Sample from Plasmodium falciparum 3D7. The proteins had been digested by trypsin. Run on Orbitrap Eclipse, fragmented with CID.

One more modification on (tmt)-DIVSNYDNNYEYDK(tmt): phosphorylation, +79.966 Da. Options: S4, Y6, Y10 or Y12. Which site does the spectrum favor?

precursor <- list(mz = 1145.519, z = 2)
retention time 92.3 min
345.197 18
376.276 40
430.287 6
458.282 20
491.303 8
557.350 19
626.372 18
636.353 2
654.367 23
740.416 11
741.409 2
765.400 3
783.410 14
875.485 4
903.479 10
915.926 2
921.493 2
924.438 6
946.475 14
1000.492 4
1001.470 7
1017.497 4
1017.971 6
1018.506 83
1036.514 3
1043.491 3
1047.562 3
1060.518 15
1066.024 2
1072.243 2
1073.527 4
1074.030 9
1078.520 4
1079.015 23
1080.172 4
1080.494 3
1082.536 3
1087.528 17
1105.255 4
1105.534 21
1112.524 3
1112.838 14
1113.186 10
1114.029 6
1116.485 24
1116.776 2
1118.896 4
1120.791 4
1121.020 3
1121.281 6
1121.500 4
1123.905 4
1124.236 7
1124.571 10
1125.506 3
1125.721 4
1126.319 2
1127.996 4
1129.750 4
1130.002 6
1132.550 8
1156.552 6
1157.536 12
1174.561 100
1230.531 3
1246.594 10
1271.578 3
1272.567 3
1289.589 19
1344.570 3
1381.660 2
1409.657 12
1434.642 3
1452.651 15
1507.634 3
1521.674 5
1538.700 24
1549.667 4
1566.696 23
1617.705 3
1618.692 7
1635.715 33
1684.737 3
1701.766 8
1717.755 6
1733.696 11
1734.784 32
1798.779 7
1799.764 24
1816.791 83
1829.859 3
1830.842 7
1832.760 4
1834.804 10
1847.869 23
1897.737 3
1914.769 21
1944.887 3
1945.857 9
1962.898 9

Take y9+ at 1452.651 and y10+ at 1566.696: this evidence fits S4 and not Y6. What is seen for b7+ at 1116.485, y7+ at 1174.561 and y10+ at 1566.696 fits S4 and does not fit Y10. On the basis of y3+ at 654.367, b7+ at 1116.485 and y7+ at 1174.561, the site that fits is S4, not Y12. The modification resides on S4; written in full, (tmt)-DIVS(ph)NYDNNYEYDK(tmt).

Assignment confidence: 99%
Fragment matches: {"y7+": 1174.561, "b7-H3PO4+": 1018.506, "b13-H3PO4+": 1816.791, "y1+": 376.276, "y11-H3PO4+": 1635.715, "y12-H3PO4+": 1734.784, "b7+": 1116.485, "b11-H3PO4+": 1538.700, "y13-H3PO4+": 1847.869, "y3+": 654.367, "y10+": 1566.696, "b13+": 1914.769, "b2+": 458.282, "y8+": 1289.589, "b3+": 557.350, "b4-H3PO4+": 626.372, "b1+": 345.197, "y9+": 1452.651, "y6+": 1060.518, "y4+": 783.410, "y5+": 946.475, "y7-NH3+": 1157.536, "b10-H3PO4+": 1409.657, "y11+": 1733.696, "b5-H3PO4+": 740.416, "b6-H3PO4+": 903.479, "b9-H3PO4+": 1246.594, "y13+": 1945.857, "b8-H3PO4+": 1132.550, "y2+": 491.303, "b12-H3PO4+": 1701.766, "a2+": 430.287, "y7-H2O+": 1156.552, "y13-H3PO4++": 924.438, "y12+": 1832.760, "y10-NH3+": 1549.667, "y6-NH3+": 1043.491, "y8-NH3+": 1272.567, "y9-H2O+": 1434.642, "b10+": 1507.634, "y4-H2O+": 765.400, "y8-H2O+": 1271.578, "b9+": 1344.570, "b8+": 1230.531, "b13-NH3+": 1897.737, "y3-H2O+": 636.353}